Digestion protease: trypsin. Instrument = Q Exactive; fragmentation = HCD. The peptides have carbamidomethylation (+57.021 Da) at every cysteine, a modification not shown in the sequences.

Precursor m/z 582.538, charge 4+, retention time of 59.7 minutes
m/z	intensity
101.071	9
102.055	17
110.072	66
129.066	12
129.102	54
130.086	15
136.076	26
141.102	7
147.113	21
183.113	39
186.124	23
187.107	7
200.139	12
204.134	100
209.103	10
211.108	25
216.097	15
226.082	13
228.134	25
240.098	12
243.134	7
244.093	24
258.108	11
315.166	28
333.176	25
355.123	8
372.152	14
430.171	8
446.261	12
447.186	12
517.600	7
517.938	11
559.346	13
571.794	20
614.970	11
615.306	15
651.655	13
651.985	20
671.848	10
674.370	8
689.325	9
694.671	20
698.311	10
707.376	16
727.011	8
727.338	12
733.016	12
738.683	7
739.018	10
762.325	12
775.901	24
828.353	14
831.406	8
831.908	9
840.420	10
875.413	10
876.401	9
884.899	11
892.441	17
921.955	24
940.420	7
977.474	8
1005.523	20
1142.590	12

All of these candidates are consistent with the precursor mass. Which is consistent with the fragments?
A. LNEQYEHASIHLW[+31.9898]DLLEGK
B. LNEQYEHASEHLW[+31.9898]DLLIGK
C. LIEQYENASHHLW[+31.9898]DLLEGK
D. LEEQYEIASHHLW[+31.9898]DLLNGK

Choose A, LNEQYEHASIHLW[+31.9898]DLLEGK. Count of matched b and y ions: 20 for A, 11 for B, 12 for C and 4 for D.

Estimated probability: 90%
Annotation:
147.113	y1
204.134	y2
333.176	y3
446.261	y4
559.346	y5
674.370	y6
892.441	y7
1005.523	y8
1142.590	y9
571.794	y9^2+
671.848	y11^2+
707.376	y12^2+
775.901	y13^2+
517.600	y13^3+
840.420	y14^2+
921.955	y15^2+
614.970	y15^3+
738.683	y18^3+
228.134	b2
884.899	b14^2+
129.102	y1-H2O
130.086	y1-NH3
186.124	y2-H2O
187.107	y2-NH3
315.166	y3-H2O
875.413	y7-NH3
831.406	y14-H2O^2+
831.908	y14-NH3^2+
977.474	y16-NH3^2+
211.108	b2-NH3
200.139	a2
209.103	internal HA
216.097	internal NE-CO
226.082	internal NE-H2O
240.098	internal EQ-H2O
243.134	internal LE
244.093	internal NE
258.108	internal EQ
372.152	internal NEQ
430.171	internal YEH
447.186	internal LW[+31.9898]D
101.071	imm Q
102.055	imm E
110.072	imm H
136.076	imm Y
517.938	y13^3+ isotope
615.306	y15^3+ isotope
739.018	y18^3+ isotope